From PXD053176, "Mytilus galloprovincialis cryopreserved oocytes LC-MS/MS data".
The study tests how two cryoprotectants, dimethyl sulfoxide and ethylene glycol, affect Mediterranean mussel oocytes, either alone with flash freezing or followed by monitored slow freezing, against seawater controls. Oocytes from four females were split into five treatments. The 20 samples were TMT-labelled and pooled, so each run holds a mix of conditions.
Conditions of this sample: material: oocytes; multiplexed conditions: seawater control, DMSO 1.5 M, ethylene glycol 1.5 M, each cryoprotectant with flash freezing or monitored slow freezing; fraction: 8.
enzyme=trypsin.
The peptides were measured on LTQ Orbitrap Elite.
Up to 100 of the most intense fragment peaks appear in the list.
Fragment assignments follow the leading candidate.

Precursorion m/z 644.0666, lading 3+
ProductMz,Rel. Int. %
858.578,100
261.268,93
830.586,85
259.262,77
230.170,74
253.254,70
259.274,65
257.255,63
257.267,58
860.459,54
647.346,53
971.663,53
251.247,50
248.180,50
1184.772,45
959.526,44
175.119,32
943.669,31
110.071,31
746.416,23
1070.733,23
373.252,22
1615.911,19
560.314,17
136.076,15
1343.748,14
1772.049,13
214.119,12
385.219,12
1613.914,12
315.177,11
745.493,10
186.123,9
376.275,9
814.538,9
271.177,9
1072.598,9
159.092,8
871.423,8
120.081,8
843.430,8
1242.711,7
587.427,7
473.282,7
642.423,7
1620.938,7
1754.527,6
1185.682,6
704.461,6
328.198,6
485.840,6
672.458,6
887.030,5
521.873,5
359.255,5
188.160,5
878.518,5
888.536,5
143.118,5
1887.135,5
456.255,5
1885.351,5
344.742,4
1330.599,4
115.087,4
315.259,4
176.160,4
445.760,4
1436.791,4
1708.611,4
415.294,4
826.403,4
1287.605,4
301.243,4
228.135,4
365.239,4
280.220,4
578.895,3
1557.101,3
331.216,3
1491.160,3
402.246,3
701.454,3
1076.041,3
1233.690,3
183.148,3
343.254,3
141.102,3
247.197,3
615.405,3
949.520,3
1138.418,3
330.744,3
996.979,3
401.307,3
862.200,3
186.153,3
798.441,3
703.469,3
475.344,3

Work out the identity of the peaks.
- y(1) +R, 175.119
- y(4) +GGL, 402.246
- y(5) +A, 473.282
- y(6) +S, 560.314
- y(7) +S, 647.346
- y(8) +V, 746.416
- y(9) +N, 860.459
- y(10) +V, 959.526
- y(11) +I, 1072.598
- y(12) +L, 1185.682
- y(13) +G, 1242.711
- y(14) +T, 1343.748
- b(1) +(+229.16)-K(+229.16), 587.427
- b(2) 2+ +T, 344.742
- b(3) +G, 745.493
- b(3) 2+, 373.252
- b(4) +L, 858.578
- b(5) +I, 971.663
- b(6) +V, 1070.733
- b(7) +N, 1184.772
- b(8) 2+ +V, 642.423
- y(2)-NH3, 271.177
- y(3)-NH3, 328.198
- y(4)-NH3, 385.219
- y(5)-NH3, 456.255
- y(7)-H2O 2+, 315.177
- y(9)-NH3, 843.430
- a(4), 830.586
- a(5), 943.669
- int(GGL), 228.135
- cleaved tag, 230.170

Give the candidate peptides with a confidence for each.
(+229.16)-K(+229.16)TGLIVNVSSAGGLR (confidence 99%)

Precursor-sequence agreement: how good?
Computed m/z 644.0665, giving +0.1 ppm error.